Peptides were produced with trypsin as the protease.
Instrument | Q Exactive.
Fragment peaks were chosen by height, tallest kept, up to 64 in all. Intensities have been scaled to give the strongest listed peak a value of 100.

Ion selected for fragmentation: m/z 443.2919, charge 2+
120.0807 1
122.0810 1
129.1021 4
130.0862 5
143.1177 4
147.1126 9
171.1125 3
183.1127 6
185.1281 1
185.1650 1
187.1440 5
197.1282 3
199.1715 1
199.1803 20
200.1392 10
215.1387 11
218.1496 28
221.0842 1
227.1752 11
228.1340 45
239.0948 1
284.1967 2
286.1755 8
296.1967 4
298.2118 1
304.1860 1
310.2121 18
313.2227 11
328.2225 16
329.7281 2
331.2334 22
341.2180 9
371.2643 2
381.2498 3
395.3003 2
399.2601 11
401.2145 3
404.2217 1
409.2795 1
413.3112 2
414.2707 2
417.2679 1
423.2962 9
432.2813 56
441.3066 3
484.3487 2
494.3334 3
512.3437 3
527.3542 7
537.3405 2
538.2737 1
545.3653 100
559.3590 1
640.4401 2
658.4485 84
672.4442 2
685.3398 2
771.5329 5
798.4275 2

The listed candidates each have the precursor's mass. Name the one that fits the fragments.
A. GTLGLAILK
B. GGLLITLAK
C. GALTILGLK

B fits best.

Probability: 99%
Peaks accounted for: 545.3653 is y5; 658.4485 is y6; 432.2813 is y4; 228.1340 is b3; 218.1496 is y2; 331.2334 is y3; 199.1803 is int(LL-CO); 310.2121 is int(LIT-H2O); 328.2225 is int(LIT); 227.1752 is int(LL); 313.2227 is y3-H2O; 399.2601 is int(ITLA); 215.1387 is int(IT); 200.1392 is a3; 147.1126 is y1; 341.2180 is b4; 286.1755 is int(TLA); 527.3542 is y5-H2O; 187.1440 is int(IT-CO); 771.5329 is y7; 130.0862 is y1-NH3; 129.1021 is y1-H2O; 143.1177 is int(GL-CO); 197.1282 is int(IT-H2O); 441.3066 is int(LLIT); 171.1125 is int(GL); 640.4401 is y6-H2O; 284.1967 is int(GLL); 329.7281 is y6 2+; 537.3405 is b6-H2O; 414.2707 is y4-H2O; 185.1281 is int(LA)